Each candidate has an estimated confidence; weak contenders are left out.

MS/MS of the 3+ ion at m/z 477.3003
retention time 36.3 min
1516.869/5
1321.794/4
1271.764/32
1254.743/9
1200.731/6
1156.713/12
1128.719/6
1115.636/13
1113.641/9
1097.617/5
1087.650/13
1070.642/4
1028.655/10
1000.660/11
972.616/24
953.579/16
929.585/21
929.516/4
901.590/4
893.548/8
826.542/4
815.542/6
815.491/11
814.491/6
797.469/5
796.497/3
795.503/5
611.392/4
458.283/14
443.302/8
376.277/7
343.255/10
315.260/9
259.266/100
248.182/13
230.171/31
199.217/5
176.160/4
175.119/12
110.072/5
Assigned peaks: y1 +R = 175.119 | y6 = 972.616 | y7 +D = 1087.650 | b1 +(+229.16)-I = 343.255 | b2 +D = 458.283 | b6 = 1156.713 | a1 = 315.260 | a6 = 1128.719 | tag ion = 230.171
First choice: (+229.16)-IDNQVK(+229.16)VR, 0.40; (+229.16)-LN(+0.98)K(+229.16)NVQVR, 0.20
The evidence is split between these peptides.
Observed mass: 1428.879 Da

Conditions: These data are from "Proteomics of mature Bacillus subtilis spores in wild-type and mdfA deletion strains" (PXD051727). The origin of the sample is Bacillus subtilis PY79. Recorded for this sample: strain: PY79; material: mature spores; extract: high pH reversed-phase peptide fraction; fraction: 6. Proteolysis: trypsin. MS used: Orbitrap Fusion.